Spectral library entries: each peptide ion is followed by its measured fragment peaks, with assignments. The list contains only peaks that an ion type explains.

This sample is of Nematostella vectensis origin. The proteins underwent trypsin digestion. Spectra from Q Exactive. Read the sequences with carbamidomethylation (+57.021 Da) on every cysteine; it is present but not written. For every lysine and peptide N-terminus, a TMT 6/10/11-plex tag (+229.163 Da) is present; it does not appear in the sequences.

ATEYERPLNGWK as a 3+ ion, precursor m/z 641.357
102.055 ... 15 (Imm-E)
112.087 ... 12 (Imm-R-17)
136.075 ... 25 (Imm-Y)
159.091 ... 9 (Imm-W)
183.148 ... 18 (int. PL-28)
211.143 ... 7 (int. PL)
230.169 ... 100 (cleaved tag)
273.211 ... 16 (a1)
293.112 ... 6 (int. EY)
301.206 ... 25 (b1)
325.185 ... 5 (int. PLN)
376.274 ... 41 (y1)
402.253 ... 10 (b2)
503.301 ... 6 (a3)
531.295 ... 38 (b3)
562.352 ... 12 (y2)
619.374 ... 27 (y3)
694.358 ... 23 (b4)
716.389 ... 8 (y4-17)
733.416 ... 25 (y4)
823.400 ... 19 (b5)
846.501 ... 6 (y5)
926.527 ... 9 (y6-17)
943.552 ... 37 (y6)
951.506 ... 11 (a6)
962.473 ... 21 (b6-17)
979.501 ... 30 (b6)
1059.524 ... 7 (b7-17)
1082.627 ... 8 (y7-17)
1099.652 ... 18 (y7)
1391.758 ... 16 (y9)
1518.784 ... 4 (a11)
1546.780 ... 4 (b11)
1621.847 ... 15 (y11)
Chance of being right: 99%